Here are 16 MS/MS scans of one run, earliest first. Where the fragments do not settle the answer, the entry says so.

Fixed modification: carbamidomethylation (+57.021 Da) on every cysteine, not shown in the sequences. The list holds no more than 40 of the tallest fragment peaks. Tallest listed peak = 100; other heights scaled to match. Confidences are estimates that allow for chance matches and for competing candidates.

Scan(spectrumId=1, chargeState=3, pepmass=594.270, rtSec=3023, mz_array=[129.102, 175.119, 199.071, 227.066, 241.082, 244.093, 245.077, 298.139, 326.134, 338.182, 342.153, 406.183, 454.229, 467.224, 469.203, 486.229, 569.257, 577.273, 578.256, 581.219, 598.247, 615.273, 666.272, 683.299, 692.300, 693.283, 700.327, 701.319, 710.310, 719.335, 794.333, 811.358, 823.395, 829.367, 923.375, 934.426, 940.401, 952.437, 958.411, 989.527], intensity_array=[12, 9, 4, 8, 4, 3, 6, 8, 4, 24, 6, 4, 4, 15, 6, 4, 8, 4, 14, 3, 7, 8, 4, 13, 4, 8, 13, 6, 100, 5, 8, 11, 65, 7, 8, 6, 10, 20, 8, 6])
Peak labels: 175.119 -> y1+ | 227.066 -> b2-H2O+ | 244.093 -> int DQ | 245.077 -> b2+ | 326.134 -> b3-H2O+ | 338.182 -> y2+ | 342.153 -> b6-H2O++ | 406.183 -> b7-H2O++ | 454.229 -> b4-H2O+ | 467.224 -> y3+ | 486.229 -> int KN(+0.98)NQ | 569.257 -> b5-H2O+ | 577.273 -> y4-H2O+ | 578.256 -> y4-NH3+ | 683.299 -> b6-H2O+ | 692.300 -> y5-H2O+ | 693.283 -> y5-NH3+ | 710.310 -> y5+ | 719.335 -> y11++ | 811.358 -> b7-H2O+ | 823.395 -> y6+ | 829.367 -> b7+ | 934.426 -> y7-H2O+ | 940.401 -> b8-H2O+ | 952.437 -> y7+ | 958.411 -> b8+
First choice: EDVKN(+0.98)NQELDQEYR
Match confidence: low, 60%
Other candidates: EDVKNN(+0.98)QELDQEYR [very low, 20%]; EDVKNNQ(+0.98)ELDQEYR [very low, 15%]

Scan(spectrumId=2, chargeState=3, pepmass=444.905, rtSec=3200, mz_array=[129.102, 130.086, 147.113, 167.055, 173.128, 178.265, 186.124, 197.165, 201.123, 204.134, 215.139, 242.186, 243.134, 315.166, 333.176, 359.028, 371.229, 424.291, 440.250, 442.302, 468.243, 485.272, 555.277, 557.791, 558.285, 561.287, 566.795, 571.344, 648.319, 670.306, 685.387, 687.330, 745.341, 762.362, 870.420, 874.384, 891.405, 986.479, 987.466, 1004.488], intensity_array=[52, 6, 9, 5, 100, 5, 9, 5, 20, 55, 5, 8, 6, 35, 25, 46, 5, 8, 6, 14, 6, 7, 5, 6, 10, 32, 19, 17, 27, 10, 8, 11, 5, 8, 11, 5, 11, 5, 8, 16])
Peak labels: 129.102 -> y1-H2O+ | 130.086 -> y1-NH3+ | 147.113 -> y1+ | 173.128 -> a2+ | 186.124 -> y2-H2O+ | 201.123 -> b2+ | 204.134 -> y2+ | 215.139 -> int LE-CO | 242.186 -> int LK | 243.134 -> int LE | 315.166 -> y3-H2O+ | 333.176 -> y3+ | 371.229 -> int KLE | 424.291 -> b4-H2O+ | 442.302 -> b4+ | 485.272 -> int KLEN | 557.791 -> y10-H2O++ | 558.285 -> y10-NH3++ | 561.287 -> y5+ | 566.795 -> y10++ | 571.344 -> b5+ | 648.319 -> y6+ | 685.387 -> b6+ | 745.341 -> y7-NH3+ | 762.362 -> y7+ | 870.420 -> b8-NH3+ | 874.384 -> y8-NH3+ | 891.405 -> y8+ | 986.479 -> y9-H2O+ | 987.466 -> y9-NH3+ | 1004.488 -> y9+
First choice: SLKLENSDLEGK
Match confidence: high, 99%

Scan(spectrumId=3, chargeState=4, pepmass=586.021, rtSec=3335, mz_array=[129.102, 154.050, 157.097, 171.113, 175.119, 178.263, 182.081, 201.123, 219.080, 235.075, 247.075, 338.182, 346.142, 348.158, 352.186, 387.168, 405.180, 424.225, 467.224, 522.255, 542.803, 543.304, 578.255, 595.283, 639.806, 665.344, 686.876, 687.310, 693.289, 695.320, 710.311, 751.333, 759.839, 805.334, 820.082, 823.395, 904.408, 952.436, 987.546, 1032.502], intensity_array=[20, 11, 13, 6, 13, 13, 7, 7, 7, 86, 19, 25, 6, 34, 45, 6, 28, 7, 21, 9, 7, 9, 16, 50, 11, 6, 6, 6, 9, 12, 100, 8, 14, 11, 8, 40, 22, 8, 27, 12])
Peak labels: 175.119 -> y1+ | 219.080 -> a2+ | 247.075 -> b2+ | 338.182 -> y2+ | 467.224 -> y3+ | 578.255 -> y4-NH3+ | 595.283 -> y4+ | 693.289 -> y5-NH3+ | 695.320 -> b12++ | 710.311 -> y5+ | 751.333 -> b13-NH3++ | 759.839 -> b13++ | 805.334 -> b7+ | 823.395 -> y6+ | 904.408 -> b8+ | 952.436 -> y7+ | 1032.502 -> b9+
First choice: MDSVKEDVKNN(+0.98)QELDQEYR
Match confidence: low, 45%
Other candidates: MDSVKEDVKN(+0.98)NQELDQEYR [very low, 35%]; MDSVKEDVKNNQ(+0.98)ELDQEYR [very low, 20%]

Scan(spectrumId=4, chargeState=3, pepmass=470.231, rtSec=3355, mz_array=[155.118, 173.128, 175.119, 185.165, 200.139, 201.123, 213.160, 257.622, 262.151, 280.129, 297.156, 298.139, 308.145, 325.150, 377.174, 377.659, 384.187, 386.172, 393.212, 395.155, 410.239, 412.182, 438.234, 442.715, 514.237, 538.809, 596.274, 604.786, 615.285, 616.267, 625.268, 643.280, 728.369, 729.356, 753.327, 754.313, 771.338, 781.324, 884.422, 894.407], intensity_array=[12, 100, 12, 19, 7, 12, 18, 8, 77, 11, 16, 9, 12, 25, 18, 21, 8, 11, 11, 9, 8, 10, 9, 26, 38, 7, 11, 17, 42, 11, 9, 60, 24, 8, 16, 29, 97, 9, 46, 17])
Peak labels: 173.128 -> a2+ | 175.119 -> y1+ | 201.123 -> b2+ | 257.622 -> y4++ | 262.151 -> y2+ | 280.129 -> b3-H2O+ | 298.139 -> b3+ | 325.150 -> int IN(-17.03)N | 377.174 -> y3+ | 377.659 -> y6-NH3++ | 384.187 -> a4+ | 386.172 -> y6++ | 395.155 -> b4-NH3+ | 412.182 -> b4+ | 438.234 -> int IN(-17.03)NL | 442.715 -> y7++ | 514.237 -> y4+ | 596.274 -> y10-NH3++ | 604.786 -> y10++ | 625.268 -> y5-H2O+ | 643.280 -> y5+ | 753.327 -> y6-H2O+ | 754.313 -> y6-NH3+ | 771.338 -> y6+ | 884.422 -> y7+
First choice: SIN(-17.03)NLIQEHDSR
Match confidence: low, 55%
Other candidates: SINN(-17.03)LIQEHDSR [very low, 20%]

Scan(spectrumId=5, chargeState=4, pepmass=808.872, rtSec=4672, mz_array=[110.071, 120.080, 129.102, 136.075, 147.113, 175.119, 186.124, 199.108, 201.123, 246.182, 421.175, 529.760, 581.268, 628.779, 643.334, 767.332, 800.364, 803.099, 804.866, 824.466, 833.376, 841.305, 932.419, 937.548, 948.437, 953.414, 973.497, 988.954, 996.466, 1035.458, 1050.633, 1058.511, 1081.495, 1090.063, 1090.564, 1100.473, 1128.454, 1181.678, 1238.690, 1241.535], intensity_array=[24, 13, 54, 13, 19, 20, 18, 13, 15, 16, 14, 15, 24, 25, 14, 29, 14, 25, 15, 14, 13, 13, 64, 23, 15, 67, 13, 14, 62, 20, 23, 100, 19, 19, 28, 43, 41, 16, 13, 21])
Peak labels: 110.071 -> Imm-H | 120.080 -> Imm-F | 129.102 -> y1-H2O+ | 136.075 -> Imm-Y | 147.113 -> y1+ | 199.108 -> y4+++ | 767.332 -> b8-H2O+ | 953.414 -> y24+++ | 996.466 -> y16++ | 1081.495 -> y8+ | 1128.454 -> b11+ | 1241.535 -> b12+
First choice: STVSAN(+0.98)HSNNDIPTIADEHFWADNYERK
Match confidence: very low, 20%
Other candidates: STVSANHSNN(+0.98)DIPTIADEHFWADNYERK [very low, 20%]; STVSANHSN(+0.98)NDIPTIADEHFWADNYERK [very low, 15%]

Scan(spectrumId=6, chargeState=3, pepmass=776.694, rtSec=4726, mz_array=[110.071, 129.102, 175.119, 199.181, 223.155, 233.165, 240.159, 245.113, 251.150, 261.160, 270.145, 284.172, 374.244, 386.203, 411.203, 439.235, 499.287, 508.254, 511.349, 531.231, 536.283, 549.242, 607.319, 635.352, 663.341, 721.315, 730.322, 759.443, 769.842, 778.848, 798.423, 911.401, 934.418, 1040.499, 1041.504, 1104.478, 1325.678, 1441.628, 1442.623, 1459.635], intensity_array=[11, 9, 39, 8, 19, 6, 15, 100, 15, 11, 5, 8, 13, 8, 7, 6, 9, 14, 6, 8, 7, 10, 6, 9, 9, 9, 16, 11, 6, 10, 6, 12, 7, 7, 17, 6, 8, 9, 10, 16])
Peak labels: 110.071 -> Imm-H | 245.113 -> y2+ | 439.235 -> int PPPF | 531.231 -> b5-H2O+ | 549.242 -> b5+ | 721.315 -> b13-H2O++ | 730.322 -> b13++ | 769.842 -> b14-H2O++ | 778.848 -> b14++ | 1441.628 -> b13-H2O+ | 1442.623 -> b13-H2O+ iso1 | 1459.635 -> b13+
First choice: EGPHQPIGNDHYNPPPFSVPE
Match confidence: low, 60%

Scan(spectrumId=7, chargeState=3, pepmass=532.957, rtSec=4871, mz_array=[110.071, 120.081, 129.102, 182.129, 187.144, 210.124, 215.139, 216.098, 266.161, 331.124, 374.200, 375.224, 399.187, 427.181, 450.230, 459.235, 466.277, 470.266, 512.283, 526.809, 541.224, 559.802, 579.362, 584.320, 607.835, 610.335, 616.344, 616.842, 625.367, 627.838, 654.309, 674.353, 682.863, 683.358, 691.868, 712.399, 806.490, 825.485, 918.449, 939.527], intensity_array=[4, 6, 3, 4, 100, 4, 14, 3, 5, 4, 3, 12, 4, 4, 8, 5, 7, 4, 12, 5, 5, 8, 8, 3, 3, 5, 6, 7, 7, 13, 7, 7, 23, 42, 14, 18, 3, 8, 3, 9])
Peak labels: 110.071 -> Imm-H | 187.144 -> a2+ | 215.139 -> b2+ | 216.098 -> int QS | 266.161 -> int HK | 331.124 -> int QSD | 375.224 -> y3+ | 466.277 -> int SLHK | 470.266 -> y8++ | 512.283 -> y4+ | 526.809 -> y9++ | 584.320 -> y10++ | 625.367 -> y5+ | 627.838 -> y11++ | 682.863 -> y12-H2O++ | 683.358 -> y12-NH3++ | 691.868 -> y12++ | 712.399 -> y6+ | 825.485 -> y7+ | 939.527 -> y8+
First choice: TIQSDLNLSLHKLD
Match confidence: high, 99%

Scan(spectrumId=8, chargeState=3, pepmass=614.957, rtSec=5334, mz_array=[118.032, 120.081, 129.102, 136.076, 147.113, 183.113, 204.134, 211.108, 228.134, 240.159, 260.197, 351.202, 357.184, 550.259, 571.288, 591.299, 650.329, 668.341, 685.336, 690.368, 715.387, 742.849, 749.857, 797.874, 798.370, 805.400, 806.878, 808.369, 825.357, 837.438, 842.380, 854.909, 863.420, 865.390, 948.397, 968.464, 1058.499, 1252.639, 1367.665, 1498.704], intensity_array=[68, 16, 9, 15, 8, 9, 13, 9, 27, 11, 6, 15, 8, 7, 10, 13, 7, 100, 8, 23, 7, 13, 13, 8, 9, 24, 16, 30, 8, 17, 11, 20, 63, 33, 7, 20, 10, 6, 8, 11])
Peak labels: 120.081 -> Imm-F | 129.102 -> y1-H2O+ | 136.076 -> Imm-Y | 147.113 -> y1+ | 260.197 -> y2+ | 591.299 -> y5+ | 690.368 -> y6+ | 825.357 -> b7-H2O+ | 837.438 -> y7+
First choice: QHLDSFN(+0.98)YFVDTDLK
Match confidence: low, 55%
Other candidates: Q(+0.98)HLDSFNYFVDTDLK [very low, 25%]; QHLDSFNYFVDTDLK picked at isotope +1 [very low, 10%]

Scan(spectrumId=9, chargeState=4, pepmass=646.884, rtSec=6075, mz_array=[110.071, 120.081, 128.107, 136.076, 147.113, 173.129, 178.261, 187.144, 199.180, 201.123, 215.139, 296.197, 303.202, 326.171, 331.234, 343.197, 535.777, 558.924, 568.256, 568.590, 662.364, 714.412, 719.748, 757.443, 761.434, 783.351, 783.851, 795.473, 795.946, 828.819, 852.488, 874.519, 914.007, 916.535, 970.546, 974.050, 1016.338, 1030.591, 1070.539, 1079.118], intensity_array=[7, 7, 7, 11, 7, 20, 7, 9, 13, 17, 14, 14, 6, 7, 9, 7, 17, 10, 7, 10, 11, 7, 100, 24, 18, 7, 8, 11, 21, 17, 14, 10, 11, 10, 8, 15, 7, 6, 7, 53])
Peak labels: 136.076 -> Imm-Y | 147.113 -> y1+ | 173.129 -> a2+ | 187.144 -> int TI-CO | 201.123 -> b2+ | 215.139 -> int TI | 296.197 -> b3-H2O+ | 326.171 -> int PLD | 331.234 -> y3+ | 714.412 -> y13++ | 719.748 -> y19+++ | 757.443 -> y20+++ | 795.946 -> y14++ | 828.819 -> y22+++ | 852.488 -> y15++ | 916.535 -> y16++ | 974.050 -> y17++ | 1030.591 -> y18++ | 1079.118 -> y19++
First choice: VTIIPLDKIYTRPISSQVLDLAK picked at isotope +1
Match confidence: high, 99%

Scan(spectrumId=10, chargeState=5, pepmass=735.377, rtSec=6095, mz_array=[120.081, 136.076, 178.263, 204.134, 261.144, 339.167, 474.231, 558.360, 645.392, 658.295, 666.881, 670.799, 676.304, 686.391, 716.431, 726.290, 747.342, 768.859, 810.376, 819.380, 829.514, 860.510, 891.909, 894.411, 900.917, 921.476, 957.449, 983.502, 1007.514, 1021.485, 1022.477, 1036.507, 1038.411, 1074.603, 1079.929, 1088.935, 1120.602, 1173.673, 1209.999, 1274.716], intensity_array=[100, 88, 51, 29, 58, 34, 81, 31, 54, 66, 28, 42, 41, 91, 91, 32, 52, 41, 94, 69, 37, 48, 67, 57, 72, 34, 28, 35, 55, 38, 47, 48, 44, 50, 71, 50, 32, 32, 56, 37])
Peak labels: 120.081 -> Imm-F | 136.076 -> Imm-Y | 204.134 -> y2+ | 558.360 -> y6+ | 645.392 -> y7+ | 666.881 -> y14++ | 670.799 -> b12++ | 716.431 -> y8+ | 768.859 -> b14++ | 810.376 -> b15-H2O++ | 819.380 -> b15++ | 829.514 -> y9+ | 891.909 -> b16-H2O++ | 900.917 -> b16++ | 957.449 -> b17++ | 1021.485 -> b18++
First choice: HQITDTTN(+0.98)GHYAPVTYIQVEAPTGTFIASGVVVGK
Match confidence: medium, 65%
Other candidates: HQ(+0.98)ITDTTNGHYAPVTYIQVEAPTGTFIASGVVVGK [very low, 10%]

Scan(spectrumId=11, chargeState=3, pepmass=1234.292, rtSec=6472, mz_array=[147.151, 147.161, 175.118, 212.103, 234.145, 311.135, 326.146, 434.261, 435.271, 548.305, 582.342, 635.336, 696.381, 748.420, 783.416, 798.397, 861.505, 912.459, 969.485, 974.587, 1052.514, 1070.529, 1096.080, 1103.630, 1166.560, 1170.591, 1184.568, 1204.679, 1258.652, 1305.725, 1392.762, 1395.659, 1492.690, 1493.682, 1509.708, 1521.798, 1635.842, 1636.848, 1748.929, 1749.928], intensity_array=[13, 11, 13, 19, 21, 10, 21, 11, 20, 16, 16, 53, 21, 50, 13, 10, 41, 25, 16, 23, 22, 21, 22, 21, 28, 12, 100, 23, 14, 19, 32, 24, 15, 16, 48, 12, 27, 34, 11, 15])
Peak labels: 212.103 -> int NP | 234.145 -> y2+ | 326.146 -> int NPN | 434.261 -> y4+ | 435.271 -> b4+ | 548.305 -> y5+ | 582.342 -> b5+ | 635.336 -> y6+ | 696.381 -> b6+ | 748.420 -> y7+ | 783.416 -> b7+ | 861.505 -> y8+ | 912.459 -> b8+ | 969.485 -> b9+ | 974.587 -> y9+ | 1052.514 -> b10-H2O+ | 1070.529 -> b10+ | 1103.630 -> y10+ | 1166.560 -> b11-H2O+ | 1184.568 -> b11+ | 1204.679 -> y11+ | 1305.725 -> y12+ | 1392.762 -> y13+ | 1395.659 -> b13+ | 1492.690 -> b14-NH3+ | 1493.682 -> b14-NH3+ iso1 | 1509.708 -> b14+ | 1521.798 -> y14+ | 1635.842 -> y15+ | 1636.848 -> y15+ iso1 | 1748.929 -> y16+ | 1749.928 -> y16+ iso1
First choice: ALLHFNSEGTNPNNPSGSLLNESTTELLLSNTVSK picked at isotope +2
Match confidence: high, 99%

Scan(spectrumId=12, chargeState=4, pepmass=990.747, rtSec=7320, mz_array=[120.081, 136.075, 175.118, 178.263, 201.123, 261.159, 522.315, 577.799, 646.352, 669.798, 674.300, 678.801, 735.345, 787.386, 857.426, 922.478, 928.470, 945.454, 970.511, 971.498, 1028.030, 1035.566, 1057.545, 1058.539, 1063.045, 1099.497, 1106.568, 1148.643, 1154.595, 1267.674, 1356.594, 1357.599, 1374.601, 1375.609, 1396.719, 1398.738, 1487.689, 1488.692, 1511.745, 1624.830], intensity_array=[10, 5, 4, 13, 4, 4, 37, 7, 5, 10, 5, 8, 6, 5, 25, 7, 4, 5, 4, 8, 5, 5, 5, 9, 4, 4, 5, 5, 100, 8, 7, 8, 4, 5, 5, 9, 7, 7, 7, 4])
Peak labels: 120.081 -> Imm-F | 136.075 -> Imm-Y | 175.118 -> y1+ | 201.123 -> int LS | 261.159 -> int IF | 522.315 -> y4+ | 577.799 -> y10++ | 678.801 -> b12-H2O++ | 735.345 -> b13-H2O++ | 857.426 -> y7+ | 970.511 -> y8+ | 1057.545 -> y9+ | 1058.539 -> y9+ iso1 | 1063.045 -> y19++ | 1099.497 -> b9+ | 1106.568 -> y20++ | 1154.595 -> y10+ | 1267.674 -> y11+ | 1356.594 -> b12-H2O+ | 1357.599 -> b12-H2O+ iso1 | 1374.601 -> b12+ | 1375.609 -> b12+ iso1 | 1396.719 -> y12+ | 1487.689 -> b13+ | 1488.692 -> b13+ iso1 | 1511.745 -> y13+ | 1624.830 -> y14+
First choice: ATEEEFKTYSSTIFLSAISTQLDEIPSIGYDPHLR picked at isotope +1
Match confidence: fairly high, 90%

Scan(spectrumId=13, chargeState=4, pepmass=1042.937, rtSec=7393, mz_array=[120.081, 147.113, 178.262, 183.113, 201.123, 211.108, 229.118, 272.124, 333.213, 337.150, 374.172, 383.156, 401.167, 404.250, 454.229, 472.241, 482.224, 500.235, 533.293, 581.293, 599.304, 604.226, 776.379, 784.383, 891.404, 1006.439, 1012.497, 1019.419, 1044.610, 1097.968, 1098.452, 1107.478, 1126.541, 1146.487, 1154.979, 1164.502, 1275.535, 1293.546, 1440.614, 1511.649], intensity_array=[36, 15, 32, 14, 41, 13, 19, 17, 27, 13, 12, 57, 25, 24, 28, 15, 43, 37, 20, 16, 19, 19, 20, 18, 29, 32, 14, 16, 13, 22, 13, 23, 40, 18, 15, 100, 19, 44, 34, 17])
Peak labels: 120.081 -> Imm-F | 147.113 -> y1+ | 201.123 -> a2+ | 211.108 -> b2-H2O+ | 229.118 -> b2+ | 272.124 -> int VGD | 333.213 -> y3+ | 374.172 -> int PFE | 383.156 -> b4-H2O+ | 401.167 -> b4+ | 404.250 -> y4+ | 472.241 -> a5+ | 482.224 -> b5-H2O+ | 500.235 -> b5+ | 533.293 -> y5+ | 581.293 -> b6-H2O+ | 599.304 -> b6+ | 604.226 -> int PFEDD | 776.379 -> y7+ | 784.383 -> b9+ | 891.404 -> y8+ | 1006.439 -> y9+ | 1012.497 -> b11+ | 1019.419 -> y18++ | 1107.478 -> y10+ | 1126.541 -> b12+ | 1146.487 -> y11-H2O+ | 1154.979 -> y21++ | 1164.502 -> y11+ | 1275.535 -> y12-H2O+ | 1293.546 -> y12+ | 1440.614 -> y13+ | 1511.649 -> y14+
First choice: EVGDVVGGALDNPFEDDMDGVDFNQAFEGTDDNEEASVK with a sodium ion in place of a proton (+21.982 Da); the site is not settled
Match confidence: fairly high, 90%

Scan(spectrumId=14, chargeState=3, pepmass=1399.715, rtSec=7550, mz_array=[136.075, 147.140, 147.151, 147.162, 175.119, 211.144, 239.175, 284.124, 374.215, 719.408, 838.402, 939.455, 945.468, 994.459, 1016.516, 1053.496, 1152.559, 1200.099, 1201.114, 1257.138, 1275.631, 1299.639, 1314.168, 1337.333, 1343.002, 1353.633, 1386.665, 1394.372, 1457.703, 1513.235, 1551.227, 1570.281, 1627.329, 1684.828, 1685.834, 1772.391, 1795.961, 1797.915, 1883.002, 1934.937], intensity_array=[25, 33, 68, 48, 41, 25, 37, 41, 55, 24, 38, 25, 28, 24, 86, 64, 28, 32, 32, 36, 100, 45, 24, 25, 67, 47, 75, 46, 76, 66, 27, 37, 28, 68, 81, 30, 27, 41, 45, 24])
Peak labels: 136.075 -> Imm-Y | 175.119 -> y1+ | 211.144 -> int LP | 284.124 -> int PAD | 374.215 -> y3+ | 838.402 -> y7+ | 939.455 -> y8+ | 945.468 -> b9+ | 1016.516 -> y18++ | 1053.496 -> y9+ | 1152.559 -> y10+ | 1200.099 -> b22++ | 1299.639 -> y11+ | 1314.168 -> y24-H2O++ | 1386.665 -> y12+ | 1457.703 -> y13+ | 1513.235 -> y27++ | 1684.828 -> y15+ | 1685.834 -> y15+ iso1 | 1797.915 -> y16+
First choice: GLPADLSYQLIHNELTLDGNPHLNLASFVNTFTTDQAR picked at isotope +1
Match confidence: very low, 30%
Other candidates: GLPADLSYQLIHNELTLDGN(+0.98)PHLNLASFVNTFTTDQAR [very low, 30%]; GLPADLSYQLIHN(+0.98)ELTLDGNPHLNLASFVNTFTTDQAR [very low, 25%]

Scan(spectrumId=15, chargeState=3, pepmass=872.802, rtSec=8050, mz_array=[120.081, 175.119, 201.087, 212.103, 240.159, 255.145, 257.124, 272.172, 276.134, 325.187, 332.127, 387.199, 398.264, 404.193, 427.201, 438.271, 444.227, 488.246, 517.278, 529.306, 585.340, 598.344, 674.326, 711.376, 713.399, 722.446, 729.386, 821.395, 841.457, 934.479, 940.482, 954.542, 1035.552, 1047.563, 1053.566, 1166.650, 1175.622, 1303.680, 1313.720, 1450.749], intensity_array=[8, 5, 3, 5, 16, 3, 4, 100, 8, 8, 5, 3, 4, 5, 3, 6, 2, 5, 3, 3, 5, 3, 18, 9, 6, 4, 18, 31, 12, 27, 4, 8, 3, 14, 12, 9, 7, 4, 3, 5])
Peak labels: 120.081 -> Imm-F | 175.119 -> y1+ | 201.087 -> int EA | 212.103 -> int PN | 255.145 -> y2-NH3+ | 257.124 -> int QQ | 272.172 -> y2+ | 276.134 -> int FQ | 325.187 -> int PNI | 332.127 -> int EAM | 387.199 -> y3+ | 404.193 -> int FQQ | 438.271 -> int PNII | 488.246 -> y4+ | 517.278 -> int IFQQ | 585.340 -> int PNIIF | 674.326 -> y5+ | 713.399 -> int PNIIFQ | 821.395 -> y6+ | 934.479 -> y7+ | 1047.563 -> y8+ | 1175.622 -> y9+ | 1303.680 -> y10+ | 1450.749 -> y11+
First choice: REAMLKPNIIFQQLLFWTDPR
Match confidence: fairly high, 90%

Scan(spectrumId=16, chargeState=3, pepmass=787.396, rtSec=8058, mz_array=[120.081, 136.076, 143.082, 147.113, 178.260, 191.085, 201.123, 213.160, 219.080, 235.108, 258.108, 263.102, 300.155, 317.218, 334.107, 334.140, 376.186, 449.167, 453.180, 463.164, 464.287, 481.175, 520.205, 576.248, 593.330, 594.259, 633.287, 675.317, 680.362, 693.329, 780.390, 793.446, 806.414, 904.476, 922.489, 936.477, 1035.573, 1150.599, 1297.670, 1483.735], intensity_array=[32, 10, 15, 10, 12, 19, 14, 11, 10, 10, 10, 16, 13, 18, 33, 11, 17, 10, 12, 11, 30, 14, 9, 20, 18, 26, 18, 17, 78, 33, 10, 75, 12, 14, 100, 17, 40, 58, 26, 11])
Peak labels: 120.081 -> Imm-F | 147.113 -> y1+ | 191.085 -> a2+ | 201.123 -> int LS | 213.160 -> int LV | 219.080 -> b2+ | 235.108 -> int DF-CO | 258.108 -> int ADA | 263.102 -> int DF | 300.155 -> int LAD | 317.218 -> y3+ | 334.107 -> b3+ | 334.140 -> int DAF | 376.186 -> int DFL | 449.167 -> int DAFD | 453.180 -> a4+ | 463.164 -> b4-H2O+ | 464.287 -> y4+ | 481.175 -> b4+ | 576.248 -> b5-H2O+ | 593.330 -> y5+ | 594.259 -> b5+ | 675.317 -> b6-H2O+ | 680.362 -> y6+ | 693.329 -> b6+ | 793.446 -> y7+ | 806.414 -> b7+ | 904.476 -> y8-H2O+ | 922.489 -> y8+ | 1035.573 -> y9+ | 1150.599 -> y10+ | 1297.670 -> y11+ | 1483.735 -> y13+
First choice: SMDFLVLADAFDIELSEFGIK
Match confidence: high, 99%

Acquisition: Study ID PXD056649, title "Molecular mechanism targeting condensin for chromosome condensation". The sample under study is from Saccharomyces cerevisiae. The sample: material: recombinant full-length Sgo1 with condensin holo-complex; treatment: BS3 crosslinking; extract: gel band, GluC then trypsin digest. Protein digestion was performed with trypsin. Acquisition was done on Orbitrap Fusion Lumos.